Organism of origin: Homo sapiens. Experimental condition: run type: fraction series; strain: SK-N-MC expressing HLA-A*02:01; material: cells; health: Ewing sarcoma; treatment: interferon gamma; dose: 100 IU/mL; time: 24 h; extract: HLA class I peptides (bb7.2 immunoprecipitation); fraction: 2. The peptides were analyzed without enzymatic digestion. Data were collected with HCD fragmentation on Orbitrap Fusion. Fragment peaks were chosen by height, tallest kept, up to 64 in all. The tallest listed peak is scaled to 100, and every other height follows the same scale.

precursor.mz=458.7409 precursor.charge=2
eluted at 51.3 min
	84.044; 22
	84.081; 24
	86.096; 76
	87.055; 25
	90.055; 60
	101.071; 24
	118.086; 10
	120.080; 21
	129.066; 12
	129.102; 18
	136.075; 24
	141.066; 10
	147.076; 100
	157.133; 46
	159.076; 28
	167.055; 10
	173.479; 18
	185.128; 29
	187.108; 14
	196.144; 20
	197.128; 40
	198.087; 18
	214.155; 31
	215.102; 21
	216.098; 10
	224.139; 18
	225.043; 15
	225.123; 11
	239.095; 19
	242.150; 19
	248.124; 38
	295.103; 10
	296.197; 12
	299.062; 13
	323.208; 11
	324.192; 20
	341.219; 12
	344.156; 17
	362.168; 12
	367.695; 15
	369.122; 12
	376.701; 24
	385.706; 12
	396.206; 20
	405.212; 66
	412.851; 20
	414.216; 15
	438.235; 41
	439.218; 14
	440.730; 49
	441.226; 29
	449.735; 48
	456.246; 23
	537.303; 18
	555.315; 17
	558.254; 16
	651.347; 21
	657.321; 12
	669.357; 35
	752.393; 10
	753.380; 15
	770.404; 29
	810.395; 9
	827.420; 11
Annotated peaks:
mz,ion
90.055,y1
147.076,y2
248.124,y3
362.168,y4
242.150,b2
341.219,b3
456.246,b4
555.315,b5
669.357,b6
770.404,b7
827.420,b8
129.066,y2-18
344.156,y4-18
558.254,y6-18
657.321,y7-18
224.139,b2-18
225.123,b2-17
323.208,b3-18
324.192,b3-17
438.235,b4-18
439.218,b4-17
537.303,b5-18
651.347,b6-18
752.393,b7-18
753.380,b7-17
810.395,b8-17
101.071,a1
214.155,a2
449.735,precursor-18(2+)
141.066,int(TG-18)
159.076,int(TG)
187.108,int(VD-28)
198.087,int(NT-18)
215.102,int(VD)
216.098,int(NT)
84.044,immonium Q-17
86.096,immonium L/I
87.055,immonium N
Likeliest peptide: QLVDVNTGA, probability 99%
Modifications: none
Elemental formula: C38H65N11O15
Mass error: +1.2 ppm
Share of listed intensity explained: 61%
Bonds covered: 7 of 8
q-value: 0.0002
Neutral mass: 915.467 Da
Order not shown by the fragments: Q1-L2